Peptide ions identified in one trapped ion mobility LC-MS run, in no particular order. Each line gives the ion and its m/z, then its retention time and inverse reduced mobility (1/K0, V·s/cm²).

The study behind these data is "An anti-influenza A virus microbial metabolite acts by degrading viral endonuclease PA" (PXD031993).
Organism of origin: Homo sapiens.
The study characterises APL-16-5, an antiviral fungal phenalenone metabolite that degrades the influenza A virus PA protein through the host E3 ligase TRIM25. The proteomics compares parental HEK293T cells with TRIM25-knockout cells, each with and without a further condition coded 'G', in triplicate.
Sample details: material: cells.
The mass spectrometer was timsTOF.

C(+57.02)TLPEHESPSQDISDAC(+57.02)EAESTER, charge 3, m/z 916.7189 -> 1/K0 0.971, RT 31.1 min
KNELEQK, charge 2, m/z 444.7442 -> 1/K0 0.805, RT 6.6 min
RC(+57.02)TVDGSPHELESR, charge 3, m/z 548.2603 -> 1/K0 0.878, RT 9.7 min
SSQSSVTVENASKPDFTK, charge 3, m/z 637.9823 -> 1/K0 0.855, RT 22.9 min
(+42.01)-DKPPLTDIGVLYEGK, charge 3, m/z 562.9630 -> 1/K0 0.850, RT 62.8 min
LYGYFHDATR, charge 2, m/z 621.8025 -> 1/K0 0.959, RT 28.6 min
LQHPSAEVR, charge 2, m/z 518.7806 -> 1/K0 0.871, RT 8.5 min
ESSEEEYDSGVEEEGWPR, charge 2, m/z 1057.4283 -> 1/K0 1.184, RT 41.4 min
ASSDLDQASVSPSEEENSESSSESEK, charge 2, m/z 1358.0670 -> 1/K0 1.297, RT 21.6 min
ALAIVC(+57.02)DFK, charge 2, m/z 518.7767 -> 1/K0 0.873, RT 51.8 min
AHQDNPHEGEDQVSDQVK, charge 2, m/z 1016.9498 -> 1/K0 1.127, RT 8.1 min
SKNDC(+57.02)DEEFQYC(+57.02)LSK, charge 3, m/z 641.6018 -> 1/K0 0.825, RT 30.8 min
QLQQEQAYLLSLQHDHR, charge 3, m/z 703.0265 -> 1/K0 0.985, RT 42.0 min
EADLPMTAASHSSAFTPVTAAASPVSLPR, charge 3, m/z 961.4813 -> 1/K0 1.039, RT 66.3 min
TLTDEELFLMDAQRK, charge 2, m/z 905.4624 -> 1/K0 1.123, RT 55.6 min
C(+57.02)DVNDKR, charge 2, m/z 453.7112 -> 1/K0 0.796, RT 3.7 min
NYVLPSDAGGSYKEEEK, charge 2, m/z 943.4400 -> 1/K0 1.135, RT 27.9 min
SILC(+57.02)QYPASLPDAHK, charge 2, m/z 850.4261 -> 1/K0 1.103, RT 42.7 min
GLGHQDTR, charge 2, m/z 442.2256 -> 1/K0 0.814, RT 6.5 min
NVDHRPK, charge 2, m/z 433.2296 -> 1/K0 0.800, RT 2.0 min
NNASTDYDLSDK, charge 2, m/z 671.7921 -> 1/K0 0.948, RT 17.0 min
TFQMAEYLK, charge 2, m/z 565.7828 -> 1/K0 0.913, RT 52.4 min
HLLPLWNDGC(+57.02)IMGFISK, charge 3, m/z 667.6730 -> 1/K0 0.878, RT 82.9 min
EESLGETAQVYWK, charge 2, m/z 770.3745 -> 1/K0 1.046, RT 48.6 min
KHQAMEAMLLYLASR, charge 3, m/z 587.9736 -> 1/K0 0.821, RT 64.1 min
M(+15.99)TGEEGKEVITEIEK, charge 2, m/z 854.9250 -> 1/K0 1.096, RT 31.1 min
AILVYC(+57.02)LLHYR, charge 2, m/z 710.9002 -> 1/K0 1.049, RT 68.9 min
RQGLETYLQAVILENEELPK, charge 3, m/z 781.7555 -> 1/K0 0.947, RT 80.2 min
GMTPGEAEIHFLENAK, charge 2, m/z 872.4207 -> 1/K0 1.162, RT 55.3 min
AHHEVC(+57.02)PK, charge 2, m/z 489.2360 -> 1/K0 0.808, RT 3.2 min
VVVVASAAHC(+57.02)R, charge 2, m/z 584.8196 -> 1/K0 0.949, RT 12.5 min
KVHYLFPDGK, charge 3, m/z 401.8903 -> 1/K0 0.785, RT 23.4 min
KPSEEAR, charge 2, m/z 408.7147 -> 1/K0 0.770, RT 2.0 min
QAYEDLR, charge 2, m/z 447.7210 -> 1/K0 0.832, RT 15.5 min
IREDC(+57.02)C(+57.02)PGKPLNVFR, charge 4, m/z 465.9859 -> 1/K0 0.823, RT 30.3 min
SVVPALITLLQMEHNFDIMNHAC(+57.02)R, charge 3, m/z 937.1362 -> 1/K0 1.127, RT 88.4 min
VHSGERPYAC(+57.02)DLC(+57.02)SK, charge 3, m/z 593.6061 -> 1/K0 0.832, RT 12.1 min
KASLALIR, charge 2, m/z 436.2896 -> 1/K0 0.827, RT 24.1 min
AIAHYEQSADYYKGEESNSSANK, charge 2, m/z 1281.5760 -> 1/K0 1.293, RT 18.1 min
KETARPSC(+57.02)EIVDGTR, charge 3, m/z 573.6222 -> 1/K0 0.832, RT 10.9 min
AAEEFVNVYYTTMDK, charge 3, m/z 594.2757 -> 1/K0 0.857, RT 15.8 min
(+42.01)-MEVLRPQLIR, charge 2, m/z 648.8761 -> 1/K0 0.989, RT 66.3 min
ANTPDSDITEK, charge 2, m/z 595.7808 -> 1/K0 0.907, RT 11.7 min
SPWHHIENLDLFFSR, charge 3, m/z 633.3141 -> 1/K0 0.860, RT 65.9 min
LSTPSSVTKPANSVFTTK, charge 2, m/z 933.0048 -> 1/K0 1.171, RT 34.9 min
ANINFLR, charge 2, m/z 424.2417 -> 1/K0 0.795, RT 39.4 min
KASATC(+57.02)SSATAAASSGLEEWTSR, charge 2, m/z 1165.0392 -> 1/K0 1.263, RT 41.2 min